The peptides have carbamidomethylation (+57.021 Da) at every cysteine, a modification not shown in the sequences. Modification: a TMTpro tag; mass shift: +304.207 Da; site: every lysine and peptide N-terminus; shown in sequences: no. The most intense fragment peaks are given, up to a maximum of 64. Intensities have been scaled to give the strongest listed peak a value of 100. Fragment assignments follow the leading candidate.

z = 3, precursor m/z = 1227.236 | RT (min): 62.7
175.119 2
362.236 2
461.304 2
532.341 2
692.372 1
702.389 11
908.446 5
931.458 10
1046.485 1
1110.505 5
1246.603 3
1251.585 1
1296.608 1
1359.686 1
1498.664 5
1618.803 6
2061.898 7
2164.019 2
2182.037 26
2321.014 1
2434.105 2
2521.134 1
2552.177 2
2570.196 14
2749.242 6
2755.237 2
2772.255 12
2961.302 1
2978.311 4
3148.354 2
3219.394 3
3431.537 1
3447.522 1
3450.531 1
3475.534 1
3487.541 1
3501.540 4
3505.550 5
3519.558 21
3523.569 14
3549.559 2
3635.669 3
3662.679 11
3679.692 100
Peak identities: 175.119 y1 | 362.236 b1 | 461.304 b2 | 532.341 b3 | 692.372 b4 | 702.389 y6 | 908.446 b6 | 931.458 y8 | 1046.485 y9 | 1110.505 b8 | 1246.603 y11 | 1296.608 b10 | 1359.686 y12 | 1498.664 b12 | 1618.803 y15 | 2061.898 b16 | 2164.019 y19-18 | 2182.037 y19 | 2321.014 b19 | 2434.105 b20 | 2521.134 b21 | 2552.177 y23-18 | 2570.196 y23 | 2749.242 b23 | 2755.237 y25-17 | 2772.255 y25 | 2961.302 b25-17 | 2978.311 b25 | 3148.354 y28 | 3219.394 y29 | 3679.692 precursor
Assignment: GVACTDSDSVSDYREDSATISLDNDANQITR, confident
Molecular formula: C142[13C]7H240N42[15N]2O62S
Theoretical neutral mass: 3678.6876 Da
Share of listed intensity explained: 78%
Protein: Similar to CG31653-PA, isoform CRA_a (Bltp3b, A6IFS5)
Residues: 1000-1030
Protein's organism: Rattus norvegicus
Measured neutral mass: 3678.686 Da

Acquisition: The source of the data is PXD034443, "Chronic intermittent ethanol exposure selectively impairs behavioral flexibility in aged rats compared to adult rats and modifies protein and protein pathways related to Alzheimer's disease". Species: Rattus norvegicus. Digestion of the proteins employed trypsin. Measurements were performed with Q Exactive HF as the instrument.